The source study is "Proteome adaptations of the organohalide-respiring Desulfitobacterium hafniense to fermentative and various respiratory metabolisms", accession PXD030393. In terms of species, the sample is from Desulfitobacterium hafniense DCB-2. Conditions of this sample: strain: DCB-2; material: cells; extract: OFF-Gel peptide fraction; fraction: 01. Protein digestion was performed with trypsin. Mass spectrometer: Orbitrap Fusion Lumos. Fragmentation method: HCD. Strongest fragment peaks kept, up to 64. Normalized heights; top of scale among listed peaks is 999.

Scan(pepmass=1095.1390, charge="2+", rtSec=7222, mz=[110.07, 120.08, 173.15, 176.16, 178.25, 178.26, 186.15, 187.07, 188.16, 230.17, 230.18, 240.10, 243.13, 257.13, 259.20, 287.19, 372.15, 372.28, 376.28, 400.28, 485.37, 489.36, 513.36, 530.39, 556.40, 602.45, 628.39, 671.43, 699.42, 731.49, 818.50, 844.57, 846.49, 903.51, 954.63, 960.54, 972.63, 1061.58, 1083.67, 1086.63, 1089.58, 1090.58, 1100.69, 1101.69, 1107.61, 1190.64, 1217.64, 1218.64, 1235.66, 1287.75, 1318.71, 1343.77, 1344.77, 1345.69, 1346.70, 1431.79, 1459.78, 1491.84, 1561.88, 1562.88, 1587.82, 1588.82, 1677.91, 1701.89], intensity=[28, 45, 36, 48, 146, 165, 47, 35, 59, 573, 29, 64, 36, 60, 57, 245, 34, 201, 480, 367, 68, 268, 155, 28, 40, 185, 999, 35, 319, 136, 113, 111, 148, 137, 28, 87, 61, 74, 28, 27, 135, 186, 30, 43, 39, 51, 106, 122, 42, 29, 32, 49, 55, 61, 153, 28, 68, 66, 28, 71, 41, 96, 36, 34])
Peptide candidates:
  [+229.1629]-GLLDAFGGEQQLELLK[+229.1629], 0.99
Chemical formula: C94[13C]8H167N21[15N]2O29; Calculated monoisotopic mass: 2188.2509 Da; Mass error: +5.7 ppm; Intensity explained: 78%; Organism: Desulfitobacterium hafniense; Neutral mass: 2188.263 Da; Stretches of unproven order: none
Annotated peaks: 376.28 y1; 489.36 y2; 602.45 y3; 731.49 y4; 844.57 y5; 972.63 y6; 1100.69 y7; 1343.77 y10; 1561.88 y12; 287.19 b1; 400.28 b2; 513.36 b3; 628.39 b4; 699.42 b5; 846.49 b6; 903.51 b7; 960.54 b8; 1089.58 b9; 1217.64 b10; 1345.69 b11; 1587.82 b13; 954.63 y6-H2O; 1083.67 y7-NH3; 259.20 a1; 372.28 a2; 485.37 a3; 671.43 a5; 818.50 a6; 1061.58 a9; 1086.63 p-NH3 2+; 187.07 internal DA; 243.13 internal LE; 257.13 internal QQ; 372.15 internal GGEQ; 120.08 imm F; 230.17 intact tag; 1218.64 b10 iso1; 1344.77 y10 iso1